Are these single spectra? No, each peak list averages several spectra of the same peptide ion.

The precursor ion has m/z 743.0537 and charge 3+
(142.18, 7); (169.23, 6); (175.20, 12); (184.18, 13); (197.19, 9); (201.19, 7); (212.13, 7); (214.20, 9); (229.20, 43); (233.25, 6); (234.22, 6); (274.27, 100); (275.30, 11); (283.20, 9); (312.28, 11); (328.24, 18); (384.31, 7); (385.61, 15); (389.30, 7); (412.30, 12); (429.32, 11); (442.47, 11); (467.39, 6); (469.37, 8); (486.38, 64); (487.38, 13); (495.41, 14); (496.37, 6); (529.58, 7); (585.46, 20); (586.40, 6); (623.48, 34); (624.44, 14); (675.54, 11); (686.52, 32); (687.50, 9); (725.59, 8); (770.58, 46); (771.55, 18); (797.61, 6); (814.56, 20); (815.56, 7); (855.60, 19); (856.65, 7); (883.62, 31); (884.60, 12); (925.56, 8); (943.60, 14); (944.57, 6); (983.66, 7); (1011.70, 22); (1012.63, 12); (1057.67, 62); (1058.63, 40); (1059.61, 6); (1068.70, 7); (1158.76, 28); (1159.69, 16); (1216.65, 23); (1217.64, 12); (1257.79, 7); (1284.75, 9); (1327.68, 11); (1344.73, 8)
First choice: GRPAIQFIQGTDEQTVPDVR
Confidence: 0.99
Competing matches: none
Modified residues: none | Molecular formula: C96H155N29O32 | Intensity explained: 68% | Bonds covered: 16 of 19 | Stretches of unproven order: G1-R2, P3-I5
Identified fragments:
m/z 175.20: y1
m/z 274.27: y2
m/z 389.30: y3
m/z 486.38: y4
m/z 585.46: y5
m/z 686.52: y6
m/z 814.56: y7
m/z 943.60: y8
m/z 1058.63: y9
m/z 1216.65: y11
m/z 1344.73: y12
m/z 214.20: b2
m/z 495.41: b5
m/z 623.48: b6
m/z 312.28: b6^2+
m/z 770.58: b7
m/z 883.62: b8
m/z 442.47: b8^2+
m/z 1011.70: b9
m/z 1068.70: b10
m/z 1284.75: b12
m/z 469.37: y4-NH3
m/z 797.61: y7-NH3
m/z 925.56: y8-H2O
m/z 1327.68: y12-NH3
m/z 197.19: b2-NH3
m/z 283.20: a3
m/z 467.39: a5
m/z 855.60: a8
m/z 983.66: a9
m/z 487.38: y4 13C
m/z 496.37: b5 13C
m/z 586.40: y5 13C
m/z 624.44: b6 13C
m/z 687.50: y6 13C
m/z 815.56: y7 13C
m/z 884.60: b8 13C
m/z 944.57: y8 13C
m/z 1012.63: b9 13C
m/z 1059.61: y9 13C
m/z 1217.64: y11 13C

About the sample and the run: organism=Zea mays. Fragmentation technique: HCD. Expect fragment mass errors of up to 0.5 m/z.